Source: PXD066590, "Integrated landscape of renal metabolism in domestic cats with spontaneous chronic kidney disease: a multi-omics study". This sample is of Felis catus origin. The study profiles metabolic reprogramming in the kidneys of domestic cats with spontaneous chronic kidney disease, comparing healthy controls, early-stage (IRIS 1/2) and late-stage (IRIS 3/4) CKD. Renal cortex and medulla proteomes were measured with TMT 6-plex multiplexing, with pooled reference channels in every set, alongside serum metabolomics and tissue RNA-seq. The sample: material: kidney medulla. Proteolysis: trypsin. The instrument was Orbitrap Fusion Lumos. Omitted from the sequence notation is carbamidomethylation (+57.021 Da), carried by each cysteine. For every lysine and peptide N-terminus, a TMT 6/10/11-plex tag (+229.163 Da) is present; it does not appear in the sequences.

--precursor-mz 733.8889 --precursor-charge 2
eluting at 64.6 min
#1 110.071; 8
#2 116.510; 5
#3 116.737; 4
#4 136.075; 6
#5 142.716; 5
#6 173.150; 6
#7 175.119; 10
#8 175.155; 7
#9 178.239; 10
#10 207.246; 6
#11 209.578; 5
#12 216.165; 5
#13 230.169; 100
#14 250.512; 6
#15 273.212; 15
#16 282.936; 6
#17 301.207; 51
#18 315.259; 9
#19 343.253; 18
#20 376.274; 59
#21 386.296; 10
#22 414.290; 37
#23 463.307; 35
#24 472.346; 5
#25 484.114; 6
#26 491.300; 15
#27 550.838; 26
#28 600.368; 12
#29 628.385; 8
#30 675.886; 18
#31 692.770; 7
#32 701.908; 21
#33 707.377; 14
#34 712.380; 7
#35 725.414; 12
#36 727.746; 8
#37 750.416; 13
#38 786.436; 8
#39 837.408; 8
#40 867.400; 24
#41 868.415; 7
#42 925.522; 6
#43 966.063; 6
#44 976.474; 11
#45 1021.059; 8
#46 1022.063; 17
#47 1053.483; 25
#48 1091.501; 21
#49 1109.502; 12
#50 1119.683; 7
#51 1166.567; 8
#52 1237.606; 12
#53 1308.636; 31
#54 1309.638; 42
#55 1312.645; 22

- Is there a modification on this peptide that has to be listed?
  No modification to report.

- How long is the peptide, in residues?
  8 amino acid residues.

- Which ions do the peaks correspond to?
  230.169	cleaved tag
273.212	a1
301.207	b1
376.274	y1
386.296	a2
414.290	b2
491.300	y2
600.368	b3
707.377	y4
867.400	y5
976.474	b6
1053.483	y6
1091.501	b7
1166.567	y7

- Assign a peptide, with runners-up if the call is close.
  1. ALWCSEDK (0.99)

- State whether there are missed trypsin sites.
  Zero.

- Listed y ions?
  y1, y2, y4, y5, y6 and y7.

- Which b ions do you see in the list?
  b1, b2, b3, b6 and b7.

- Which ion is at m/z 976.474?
  The peak at m/z 976.474 is the ion b6, which here means the first 6 residues (ALWCSE), charge 1+.